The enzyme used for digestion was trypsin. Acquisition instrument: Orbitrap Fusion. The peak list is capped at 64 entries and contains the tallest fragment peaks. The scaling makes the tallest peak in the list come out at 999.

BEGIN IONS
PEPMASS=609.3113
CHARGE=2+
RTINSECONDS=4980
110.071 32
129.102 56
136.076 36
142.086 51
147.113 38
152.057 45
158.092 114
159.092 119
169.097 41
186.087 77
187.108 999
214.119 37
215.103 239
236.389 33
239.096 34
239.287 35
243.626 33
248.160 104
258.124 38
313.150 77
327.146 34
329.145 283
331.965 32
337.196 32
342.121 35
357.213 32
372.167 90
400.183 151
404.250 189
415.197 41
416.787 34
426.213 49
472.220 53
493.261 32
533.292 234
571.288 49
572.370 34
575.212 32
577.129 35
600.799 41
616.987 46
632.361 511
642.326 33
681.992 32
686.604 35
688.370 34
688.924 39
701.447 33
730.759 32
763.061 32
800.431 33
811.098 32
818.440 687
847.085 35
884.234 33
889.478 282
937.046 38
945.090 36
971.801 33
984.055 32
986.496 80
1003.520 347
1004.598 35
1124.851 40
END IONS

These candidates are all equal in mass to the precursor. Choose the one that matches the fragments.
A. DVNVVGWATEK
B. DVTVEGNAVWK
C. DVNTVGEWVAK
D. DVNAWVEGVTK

D

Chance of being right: 99%
Assigned peaks: 187.108: a2; 818.440: y7; 632.361: y6; 1003.520: y9; 329.145: b3; 889.478: y8; 215.103: b2; 533.292: y5; 404.250: y4; 400.183: b4; 159.092: W immonium; 158.092: int(NA-CO); 248.160: y2; 372.167: int(NAW); 986.496: y9-NH3; 186.087: int(NA); 129.102: y1-H2O; 472.220: int(WVEG); 600.799: prec-NH3^2+; 415.197: int(WVE); 147.113: y1; 258.124: int(AW); 214.119: int(VN); 800.431: y7-H2O; 493.261: y9-H2O^2+